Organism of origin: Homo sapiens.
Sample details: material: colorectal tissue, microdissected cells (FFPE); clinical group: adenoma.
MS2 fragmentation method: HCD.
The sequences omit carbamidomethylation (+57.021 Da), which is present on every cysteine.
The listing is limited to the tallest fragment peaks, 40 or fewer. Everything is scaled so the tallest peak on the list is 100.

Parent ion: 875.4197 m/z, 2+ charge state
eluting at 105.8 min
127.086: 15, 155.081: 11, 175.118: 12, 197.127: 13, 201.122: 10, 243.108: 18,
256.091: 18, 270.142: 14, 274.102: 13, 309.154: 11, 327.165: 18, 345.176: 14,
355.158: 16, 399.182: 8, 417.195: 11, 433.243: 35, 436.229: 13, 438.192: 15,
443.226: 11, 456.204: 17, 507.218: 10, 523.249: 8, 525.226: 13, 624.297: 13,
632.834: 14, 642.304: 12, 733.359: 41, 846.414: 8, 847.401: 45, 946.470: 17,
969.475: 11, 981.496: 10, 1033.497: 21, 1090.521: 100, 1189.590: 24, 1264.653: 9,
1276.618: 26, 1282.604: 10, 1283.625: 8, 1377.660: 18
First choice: EGSVTSVGSVNPAENFR
Confidence in the match: confident, 99%
Modifications: none
Calculated monoisotopic mass: 1748.8329 Da
Protein: X-ray repair cross-complementing protein 5 (XRCC5, P13010)
Protein's organism: Homo sapiens
Measured neutral mass: 1748.825 Da
Matched peaks:
- y10, 1090.521
- y7, 847.401
- y6, 733.359
- y12, 1276.618
- y11, 1189.590
- y9, 1033.497
- y13, 1377.660
- b3-H2O, 256.091
- b5-H2O, 456.204
- y8, 946.470
- b4-H2O, 355.158
- int GSVT, 345.176
- b3, 274.102
- y3, 436.229
- b7-H2O, 642.304
- y1, 175.118
- int VT, 201.122